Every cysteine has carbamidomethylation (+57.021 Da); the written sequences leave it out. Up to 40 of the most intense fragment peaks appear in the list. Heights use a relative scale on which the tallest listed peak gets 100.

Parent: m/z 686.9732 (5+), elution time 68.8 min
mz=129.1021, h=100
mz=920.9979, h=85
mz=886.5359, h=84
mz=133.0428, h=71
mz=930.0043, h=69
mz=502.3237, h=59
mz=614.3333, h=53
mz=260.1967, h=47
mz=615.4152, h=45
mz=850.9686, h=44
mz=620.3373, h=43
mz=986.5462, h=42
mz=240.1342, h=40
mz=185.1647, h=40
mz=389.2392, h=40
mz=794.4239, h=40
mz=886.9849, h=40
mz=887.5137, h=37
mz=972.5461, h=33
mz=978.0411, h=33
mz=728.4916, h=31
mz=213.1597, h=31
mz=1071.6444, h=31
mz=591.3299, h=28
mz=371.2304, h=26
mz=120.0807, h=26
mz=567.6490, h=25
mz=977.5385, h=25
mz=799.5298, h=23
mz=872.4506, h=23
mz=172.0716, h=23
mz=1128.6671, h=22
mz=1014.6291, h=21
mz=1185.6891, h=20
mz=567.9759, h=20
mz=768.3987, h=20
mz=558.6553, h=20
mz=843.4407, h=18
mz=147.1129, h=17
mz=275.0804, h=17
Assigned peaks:
y2 +KL	260.20
y3 +E	389.24
y4 +I	502.32
y6 +LL	728.49
y7 +A	799.53
y10 +GAS	1014.63
y11 +G	1071.64
y12 +G	1128.67
y13 +G	1185.69
b2 +IV	213.16
b9	972.55
b15++	794.42
b16++ +L	850.97
b16+++	567.65
b17+++ +A	591.33
b18++ +S	930.00
b18+++	620.34
b19++ +I	986.55
b22+++ +CNG	768.40
y3-H2O	371.23
b18-H2O++	921.00
b19-H2O++	977.54
b19-NH3++	978.04
a2	185.16
int. NG	172.07
int. CN	275.08
imm. F	120.08
imm. C(cam)	133.04
Proposed sequence: IVVHMAHALKPGEFGLASICNGGGGASALLIEKL - near certain, 99%
Calculated mass: 3429.8265 Da; Error: +0.9 ppm; Explained intensity: 67%; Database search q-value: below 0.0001; Taxon: Mus musculus; Precursor neutral mass: 3429.830 Da

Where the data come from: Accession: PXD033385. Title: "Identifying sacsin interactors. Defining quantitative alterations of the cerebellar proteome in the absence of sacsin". The study covers Homo sapiens and Mus musculus. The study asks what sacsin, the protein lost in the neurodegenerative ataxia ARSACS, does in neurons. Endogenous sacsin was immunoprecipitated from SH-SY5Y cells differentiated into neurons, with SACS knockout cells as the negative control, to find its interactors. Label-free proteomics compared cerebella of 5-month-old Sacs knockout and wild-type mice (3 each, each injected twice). Experimental condition: strain: C57BL/6; material: cerebellum; genotype: wild type; extract: whole tissue lysate (8 M urea); method: Orbitrap Exploris 480. Protein digestion was performed with trypsin. Peptides were fragmented with HCD.